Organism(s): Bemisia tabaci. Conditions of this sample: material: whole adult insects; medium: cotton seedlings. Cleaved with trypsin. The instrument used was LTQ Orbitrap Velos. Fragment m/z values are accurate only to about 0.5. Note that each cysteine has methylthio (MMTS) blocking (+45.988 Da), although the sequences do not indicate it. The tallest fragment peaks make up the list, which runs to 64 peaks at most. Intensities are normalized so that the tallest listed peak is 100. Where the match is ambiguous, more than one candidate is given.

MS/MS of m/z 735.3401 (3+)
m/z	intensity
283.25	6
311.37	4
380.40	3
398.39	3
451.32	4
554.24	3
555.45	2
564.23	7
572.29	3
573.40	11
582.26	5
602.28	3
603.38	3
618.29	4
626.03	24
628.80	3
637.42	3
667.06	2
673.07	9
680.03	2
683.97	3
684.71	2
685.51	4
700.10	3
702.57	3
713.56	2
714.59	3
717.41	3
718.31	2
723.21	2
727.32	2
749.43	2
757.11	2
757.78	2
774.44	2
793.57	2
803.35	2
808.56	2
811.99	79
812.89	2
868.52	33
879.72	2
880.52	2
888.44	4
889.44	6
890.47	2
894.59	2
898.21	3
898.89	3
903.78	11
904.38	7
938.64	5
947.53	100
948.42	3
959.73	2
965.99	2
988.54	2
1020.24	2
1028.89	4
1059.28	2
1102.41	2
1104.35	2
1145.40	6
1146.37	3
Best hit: FYSAIYDAQPEFMDHLTR - strong, 90%
Modifications: none
Elemental formula: C101H142N24O30S
Matched intensity: 67%
Protein: FAS1 domain-containing protein (BEMITA_LOCUS13659, A0A9P0CCJ9)
Peak identities: 283.25 -> a2 | 311.37 -> b2 | 398.39 -> b3 | 573.40 -> y9^2 | 582.26 -> b5 | 626.03 -> y16-18^3 | 637.42 -> y10^2 | 673.07 -> y11^2 | 811.99 -> y13^2 | 868.52 -> y14^2 | 903.78 -> y15^2 | 947.53 -> y16^2